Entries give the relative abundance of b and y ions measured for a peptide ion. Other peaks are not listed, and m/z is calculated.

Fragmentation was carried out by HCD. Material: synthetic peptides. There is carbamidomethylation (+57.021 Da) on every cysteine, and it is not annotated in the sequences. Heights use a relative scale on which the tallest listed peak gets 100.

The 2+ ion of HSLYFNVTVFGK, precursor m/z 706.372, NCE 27
147.113; 26 <y_1>
204.134; 64 <y_2>
225.098; 87 <b_2>
338.182; 32 <b_3>
351.203; 100 <y_3>
450.271; 22 <y_4>
501.246; 20 <b_4>
551.319; 22 <y_5>
650.387; 16 <y_6>
762.357; 12 <b_6>
764.430; 11 <y_7>
861.425; 11 <b_7>
911.499; 24 <y_8>
962.473; 16 <b_8>
1061.542; 24 <b_9>
1074.562; 52 <y_9>
1187.646; 31 <y_10>
1208.610; 15 <b_10>
1274.678; 52 <y_11>

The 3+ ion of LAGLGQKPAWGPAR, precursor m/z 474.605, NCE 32
172.108; 3 <y_3²⁺>
175.119; 17 <y_1>
185.128; 38 <b_2>
242.150; 28 <b_3>
246.156; 2 <y_2>
343.209; 3 <y_3>
377.703; 7 <y_7²⁺>
400.230; 22 <y_4>
441.751; 12 <y_8²⁺>
534.291; 31 <y_10²⁺>
586.310; 12 <y_5>
590.833; 10 <y_11²⁺>
619.344; 87 <y_12²⁺>
654.862; 62 <y_13²⁺>
657.347; 7 <y_6>
754.399; 100 <y_7>
882.494; 10 <y_8>
1067.574; 2 <y_10>

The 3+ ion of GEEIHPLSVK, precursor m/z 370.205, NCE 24
147.113; 37 <y_1>
187.071; 48 <b_2>
272.179; 18 <y_5²⁺>
340.708; 82 <y_6²⁺>
397.250; 32 <y_7²⁺>
446.297; 7 <y_4>
461.771; 67 <y_8²⁺>
526.293; 10 <y_9²⁺>
543.350; 100 <y_5>
680.409; 19 <y_6>

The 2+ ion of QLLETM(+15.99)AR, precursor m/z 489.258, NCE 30
175.119; 10 <y_1>
242.150; 17 <b_2>
246.156; 10 <y_2>
247.623; 2 <y_4²⁺>
355.234; 8 <b_3>
368.687; 7 <y_6²⁺>
393.191; 13 <y_3>
494.239; 79 <y_4>
585.324; 1 <b_5>
623.282; 92 <y_5>
736.366; 100 <y_6>
849.450; 8 <y_7>

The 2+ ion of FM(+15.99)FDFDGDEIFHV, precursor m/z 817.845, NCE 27
255.145; 33 <y_2>
295.111; 100 <b_2>
402.214; 23 <y_3>
442.180; 15 <b_3>
515.298; 9 <y_4>
557.206; 25 <b_4>
644.340; 13 <y_5>
744.311; 9 <y_12²⁺>
816.389; 25 <y_7>
931.416; 48 <y_8>
1078.484; 39 <y_9>
1193.511; 33 <y_10>
1340.579; 96 <y_11>

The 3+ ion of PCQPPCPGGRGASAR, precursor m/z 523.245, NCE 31
175.119; 4 <y_1>
258.091; 19 <b_2>
333.188; 2 <y_3>
386.149; 11 <b_3>
543.267; 13 <y_11²⁺>
591.793; 100 <y_12²⁺>
655.823; 37 <y_13²⁺>
735.838; 21 <y_14²⁺>